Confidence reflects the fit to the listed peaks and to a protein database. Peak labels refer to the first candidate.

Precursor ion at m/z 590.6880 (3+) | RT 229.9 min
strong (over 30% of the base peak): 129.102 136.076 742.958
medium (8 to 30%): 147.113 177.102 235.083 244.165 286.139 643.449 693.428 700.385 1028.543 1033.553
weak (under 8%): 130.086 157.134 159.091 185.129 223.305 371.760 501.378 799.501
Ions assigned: 129.102 [y1-18], 130.086 [y1-17], 147.113 [y1], 157.134 [int(AL-28)], 185.129 [int(AL)], 286.139 [b3], 371.760 [y7^2+], 501.378 [y4], 643.449 [y6], 693.428 [y13^2+], 742.958 [y14^2+], 799.501 [y15^2+], 1028.543 [b10]
Peptide: DGIVDRLTTGVAALLKK (0.90)
Modified residues: none
Share of listed intensity explained: 66%
Bonds covered: 7 of 16
Measured neutral mass: 1769.042 Da
Residues whose order the peaks leave open: D1-G2, D5-G10, L14-K16

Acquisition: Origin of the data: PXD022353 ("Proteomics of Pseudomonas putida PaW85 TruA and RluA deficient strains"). Sample origin: Pseudomonas putida KT2440. Conditions of this sample: strain: PaW85 (KT2440 isogenic); material: whole cells; genotype: truA deletion; medium: M9 glucose + casamino acids; time: mid-log phase. The digest was prepared with trypsin. Tandem mass spectra were obtained on LTQ Orbitrap XL.